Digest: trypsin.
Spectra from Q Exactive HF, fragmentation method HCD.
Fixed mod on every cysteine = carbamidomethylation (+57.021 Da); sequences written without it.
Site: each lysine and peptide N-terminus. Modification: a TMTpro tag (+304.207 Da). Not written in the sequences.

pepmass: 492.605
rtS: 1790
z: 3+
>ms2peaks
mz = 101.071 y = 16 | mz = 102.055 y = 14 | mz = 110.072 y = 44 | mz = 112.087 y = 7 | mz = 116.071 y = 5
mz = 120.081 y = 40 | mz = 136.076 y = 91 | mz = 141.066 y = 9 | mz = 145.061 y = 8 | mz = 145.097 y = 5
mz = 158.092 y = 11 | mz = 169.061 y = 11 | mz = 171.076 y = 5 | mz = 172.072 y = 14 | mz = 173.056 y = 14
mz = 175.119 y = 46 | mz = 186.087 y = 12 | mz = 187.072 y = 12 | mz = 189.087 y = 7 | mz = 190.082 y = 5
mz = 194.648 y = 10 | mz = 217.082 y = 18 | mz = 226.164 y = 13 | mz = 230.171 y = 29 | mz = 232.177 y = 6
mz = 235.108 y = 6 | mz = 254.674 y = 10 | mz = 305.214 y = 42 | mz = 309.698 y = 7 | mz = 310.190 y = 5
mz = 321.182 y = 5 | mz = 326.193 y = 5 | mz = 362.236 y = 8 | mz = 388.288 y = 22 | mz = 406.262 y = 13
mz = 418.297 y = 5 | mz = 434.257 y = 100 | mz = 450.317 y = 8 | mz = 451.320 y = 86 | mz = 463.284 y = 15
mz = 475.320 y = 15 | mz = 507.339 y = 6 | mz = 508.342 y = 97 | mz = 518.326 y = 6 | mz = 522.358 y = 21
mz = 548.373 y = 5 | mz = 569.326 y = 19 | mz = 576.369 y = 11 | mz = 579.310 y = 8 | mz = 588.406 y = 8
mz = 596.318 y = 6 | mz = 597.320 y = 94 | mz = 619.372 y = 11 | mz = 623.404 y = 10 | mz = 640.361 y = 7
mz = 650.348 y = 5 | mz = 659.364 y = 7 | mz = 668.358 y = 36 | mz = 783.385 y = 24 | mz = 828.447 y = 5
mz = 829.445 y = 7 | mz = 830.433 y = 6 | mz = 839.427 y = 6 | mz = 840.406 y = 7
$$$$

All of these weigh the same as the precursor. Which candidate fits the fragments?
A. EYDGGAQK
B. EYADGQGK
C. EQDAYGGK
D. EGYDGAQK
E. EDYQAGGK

B, i.e. EYADGQGK. Matching b and y ions: 4 for A, 9 for B, 5 for C, 3 for D and 6 for E.

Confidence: high
Assigned peaks:
| m/z | ion |
|---|---|
| 101.071 | imm Q |
| 102.055 | imm E |
| 136.076 | imm Y |
| 145.061 | internal DG-28 |
| 158.092 | internal GQ-28 |
| 173.056 | internal DG |
| 186.087 | internal GQ |
| 187.072 | internal AD |
| 226.164 | y1^2 |
| 235.108 | internal YA |
| 254.674 | y2^2 |
| 305.214 | tag ion |
| 310.190 | y3-17^2 |
| 406.262 | a1 |
| 434.257 | b1 |
| 451.320 | y1 |
| 508.342 | y2 |
| 569.326 | a2 |
| 579.310 | b2-18 |
| 597.320 | b2 |
| 619.372 | y3-17 |
| 640.361 | a3 |
| 650.348 | b3-18 |
| 668.358 | b3 |
| 783.385 | b4 |
| 840.406 | b5 |